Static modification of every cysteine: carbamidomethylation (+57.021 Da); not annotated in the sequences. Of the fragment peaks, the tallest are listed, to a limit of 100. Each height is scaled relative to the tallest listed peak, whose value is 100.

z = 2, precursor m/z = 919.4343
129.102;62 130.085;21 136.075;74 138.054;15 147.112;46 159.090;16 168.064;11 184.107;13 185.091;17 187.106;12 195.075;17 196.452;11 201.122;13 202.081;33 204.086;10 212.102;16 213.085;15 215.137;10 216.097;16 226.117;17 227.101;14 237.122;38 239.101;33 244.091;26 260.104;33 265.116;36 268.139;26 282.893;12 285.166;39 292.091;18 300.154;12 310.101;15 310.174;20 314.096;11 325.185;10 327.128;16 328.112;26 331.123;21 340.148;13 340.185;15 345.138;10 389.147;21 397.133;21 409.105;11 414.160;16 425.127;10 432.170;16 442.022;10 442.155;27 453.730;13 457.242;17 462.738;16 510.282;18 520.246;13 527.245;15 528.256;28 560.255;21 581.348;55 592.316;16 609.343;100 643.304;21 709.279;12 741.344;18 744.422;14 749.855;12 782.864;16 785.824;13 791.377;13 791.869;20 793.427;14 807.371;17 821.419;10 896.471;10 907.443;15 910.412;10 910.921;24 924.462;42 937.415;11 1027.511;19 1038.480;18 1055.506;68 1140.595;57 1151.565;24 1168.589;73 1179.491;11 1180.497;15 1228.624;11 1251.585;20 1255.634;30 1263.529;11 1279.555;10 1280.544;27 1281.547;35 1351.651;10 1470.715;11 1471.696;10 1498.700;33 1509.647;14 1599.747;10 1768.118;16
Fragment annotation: 147.11 = y1; 709.28 = y7; 1251.59 = y12; 260.10 = b2; 389.15 = b3; 129.10 = y1-H2O; 130.09 = y1-NH3; 910.92 = precursor-NH3++
First choice: MQEVVSTLQIDDGSGMK, 0.90
Mods: none
Theoretical neutral mass: 1836.8598 Da
Bond coverage: 5 of 16
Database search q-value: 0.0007
Source protein: DNA damage-binding protein 1 (DDB1, A0A671TT62)
Residues: 1105-1121
Stretches of unproven order: M1-Q2, S6-I10, D11-M16

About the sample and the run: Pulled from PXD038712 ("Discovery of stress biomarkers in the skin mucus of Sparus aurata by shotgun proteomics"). The biological material was derived from Sparus aurata. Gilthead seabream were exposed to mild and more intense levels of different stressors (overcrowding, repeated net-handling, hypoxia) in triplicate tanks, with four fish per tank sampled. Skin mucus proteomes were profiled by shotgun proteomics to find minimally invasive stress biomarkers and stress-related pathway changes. Recorded for this sample: material: skin mucus; treatment: hypoxia. The proteins underwent trypsin digestion. Spectrometer: Q Exactive.